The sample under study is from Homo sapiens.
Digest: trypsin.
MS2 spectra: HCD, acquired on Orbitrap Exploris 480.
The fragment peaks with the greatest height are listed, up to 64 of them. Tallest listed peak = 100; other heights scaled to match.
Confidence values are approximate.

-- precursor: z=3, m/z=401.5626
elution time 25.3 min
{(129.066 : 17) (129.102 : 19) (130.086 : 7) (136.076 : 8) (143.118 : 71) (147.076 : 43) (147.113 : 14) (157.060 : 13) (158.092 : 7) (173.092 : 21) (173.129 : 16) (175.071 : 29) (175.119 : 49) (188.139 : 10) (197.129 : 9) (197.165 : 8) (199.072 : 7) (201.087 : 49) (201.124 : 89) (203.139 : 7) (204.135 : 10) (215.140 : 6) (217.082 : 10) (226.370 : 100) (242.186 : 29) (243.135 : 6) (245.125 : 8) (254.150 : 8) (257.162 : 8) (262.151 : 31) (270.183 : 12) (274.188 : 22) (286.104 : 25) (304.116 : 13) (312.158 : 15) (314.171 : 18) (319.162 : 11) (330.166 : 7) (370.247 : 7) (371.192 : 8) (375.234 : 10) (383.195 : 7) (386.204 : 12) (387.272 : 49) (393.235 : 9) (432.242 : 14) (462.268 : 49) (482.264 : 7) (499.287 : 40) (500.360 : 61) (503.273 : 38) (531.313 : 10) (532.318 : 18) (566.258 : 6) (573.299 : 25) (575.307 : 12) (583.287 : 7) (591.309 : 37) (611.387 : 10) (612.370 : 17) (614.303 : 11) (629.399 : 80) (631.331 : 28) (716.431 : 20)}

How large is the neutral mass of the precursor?
First m/z − 1.00728, then × 3: 1201.666 Da.

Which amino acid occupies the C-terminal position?
That is arginine (R).

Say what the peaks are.
ion	m/z
y1-NH3	158.092
y1	175.119
y2-NH3	245.125
b2	257.162
y2	262.151
int. IES-H2O	312.158
int. IES	330.166
int. QEL	371.192
y3	375.234
b3	386.204
y4	462.268
b4-NH3	482.264
b4	499.287
y5-H2O	573.299
y5	591.309
b5	612.370

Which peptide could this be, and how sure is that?
KQELIESISR 0.99
Probably mixed in: SSELLVR/2 at m/z 402.23, with b2 175.071, y2 274.188, b3 304.116, y3 387.272, y4 500.360, y5 629.399, y6 716.431